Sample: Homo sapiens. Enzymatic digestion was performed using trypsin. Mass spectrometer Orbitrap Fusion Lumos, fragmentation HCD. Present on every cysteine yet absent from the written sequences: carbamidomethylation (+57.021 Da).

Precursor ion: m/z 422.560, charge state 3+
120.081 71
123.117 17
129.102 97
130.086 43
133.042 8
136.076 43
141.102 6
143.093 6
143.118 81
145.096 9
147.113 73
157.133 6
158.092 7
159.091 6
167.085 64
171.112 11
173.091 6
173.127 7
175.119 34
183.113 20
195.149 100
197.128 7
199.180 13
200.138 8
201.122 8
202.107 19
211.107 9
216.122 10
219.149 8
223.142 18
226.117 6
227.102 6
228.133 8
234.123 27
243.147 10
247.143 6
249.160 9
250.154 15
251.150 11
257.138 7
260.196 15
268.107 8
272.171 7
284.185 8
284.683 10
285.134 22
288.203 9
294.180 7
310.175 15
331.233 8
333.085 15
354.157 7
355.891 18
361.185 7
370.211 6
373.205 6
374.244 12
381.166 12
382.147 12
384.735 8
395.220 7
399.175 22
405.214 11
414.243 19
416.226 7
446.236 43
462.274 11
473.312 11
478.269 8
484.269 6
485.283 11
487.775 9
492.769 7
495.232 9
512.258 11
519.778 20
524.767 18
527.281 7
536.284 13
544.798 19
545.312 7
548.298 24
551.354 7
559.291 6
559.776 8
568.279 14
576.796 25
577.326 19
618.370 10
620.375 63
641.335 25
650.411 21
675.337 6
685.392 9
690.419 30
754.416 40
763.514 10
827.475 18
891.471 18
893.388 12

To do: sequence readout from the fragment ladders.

The precursor appears at m/z 422.560 with charge 3+; its neutral mass is 1264.658 Da.

y ions, from the C-terminus, starting at water plus a proton (19.018):
y1 147.113: +128.095 = K
y2 260.196: +113.083 = L/I
y3 331.233: +71.037 = A
y4 478.269: +147.036 = M(+15.99)
y5 641.335: +163.066 = Y
y6 754.416: +113.081 = L/I
y7 891.471: +137.055 = H
Remaining mass between the last y ion and MH+: 374.19 = a gap, left open

The b series is read from the N-terminus and starts from a proton (1.007):
b2 228.133: +227.126 = a gap that could be A + R, or L/I + N, or Q + V
b4 512.258: +284.125 = a gap that could be F + H

The complement of y 891.471 lies 147.07 from b 228.133: F

Reading, N- to C-terminus: [227.126]FHLYM[Oxidation]ALK (unresolved stretches are given as masses). L is written for L/I.

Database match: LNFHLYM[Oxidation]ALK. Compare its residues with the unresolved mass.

Gap 227.126 -> LN (227.127)
Calculated mass 1264.664 Da; observed 1264.658 Da.

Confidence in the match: 99%
Peak labels: 129.102 -> y1-H2O | 147.113 -> y1 | 120.081 -> Imm-F | 130.086 -> y1-NH3 | 136.076 -> Imm-Y | 446.236 -> y7++ | 754.416 -> y6 | 690.419 -> y6-CH4SO | 576.796 -> y9++ | 641.335 -> y5 | 399.175 -> int NFH | 519.778 -> y8++ | 544.798 -> y9-CH4SO++ | 414.243 -> y7-CH4SO++ | 891.471 -> y7 | 827.475 -> y7-CH4SO | 260.196 -> y2 | 568.279 -> y9-NH3++ | 512.258 -> b4 | 495.232 -> b4-NH3 | 487.775 -> y8-CH4SO++ | 211.107 -> b2-NH3 | 331.233 -> y3 | 200.138 -> a2 | 228.133 -> b2 | 478.269 -> y4 | 484.269 -> a4